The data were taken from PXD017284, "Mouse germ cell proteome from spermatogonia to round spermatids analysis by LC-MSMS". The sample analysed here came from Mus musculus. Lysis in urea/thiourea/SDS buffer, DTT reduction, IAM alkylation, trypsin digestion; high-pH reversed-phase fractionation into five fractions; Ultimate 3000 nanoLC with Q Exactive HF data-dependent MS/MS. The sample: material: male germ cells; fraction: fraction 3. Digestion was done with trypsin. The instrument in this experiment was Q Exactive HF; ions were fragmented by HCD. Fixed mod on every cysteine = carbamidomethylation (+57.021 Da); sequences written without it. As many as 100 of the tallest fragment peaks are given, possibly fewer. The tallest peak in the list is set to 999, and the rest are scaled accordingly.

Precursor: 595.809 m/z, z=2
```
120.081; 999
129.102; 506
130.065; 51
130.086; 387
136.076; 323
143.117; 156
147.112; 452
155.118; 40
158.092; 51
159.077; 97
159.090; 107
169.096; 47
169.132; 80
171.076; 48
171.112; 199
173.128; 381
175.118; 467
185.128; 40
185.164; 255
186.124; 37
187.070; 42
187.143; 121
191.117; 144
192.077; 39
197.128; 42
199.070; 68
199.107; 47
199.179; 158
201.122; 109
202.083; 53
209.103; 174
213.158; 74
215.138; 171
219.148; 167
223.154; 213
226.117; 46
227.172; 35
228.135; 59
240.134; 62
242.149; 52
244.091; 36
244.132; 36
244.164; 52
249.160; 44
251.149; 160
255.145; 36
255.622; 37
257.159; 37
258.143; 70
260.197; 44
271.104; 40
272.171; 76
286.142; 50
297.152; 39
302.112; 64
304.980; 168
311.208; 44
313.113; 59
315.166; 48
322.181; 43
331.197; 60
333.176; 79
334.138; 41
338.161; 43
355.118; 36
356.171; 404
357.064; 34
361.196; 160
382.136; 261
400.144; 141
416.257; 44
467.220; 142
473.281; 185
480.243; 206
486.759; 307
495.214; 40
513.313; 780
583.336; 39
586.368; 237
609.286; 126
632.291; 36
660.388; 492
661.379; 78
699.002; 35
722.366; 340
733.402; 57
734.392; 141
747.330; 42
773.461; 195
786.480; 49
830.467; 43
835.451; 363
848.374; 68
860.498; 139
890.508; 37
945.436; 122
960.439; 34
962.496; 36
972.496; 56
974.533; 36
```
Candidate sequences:
#1 FAHLLEFGEK: near certain, 99%
Explained intensity: 33%
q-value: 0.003
Measured neutral mass: 1189.603 Da
Marked peaks: y1 147.112 | y3 333.176 | y4 480.243 | y5 609.286 | y6 722.366 | y7 835.451 | y8 2+ 486.759 | b3 356.171 | y1-H2O 129.102 | y1-NH3 130.086 | y2-H2O 258.143 | y3-H2O 315.166 | b3-H2O 338.161 | a2 191.117 | EFG internal 334.138 | imm(F) 120.081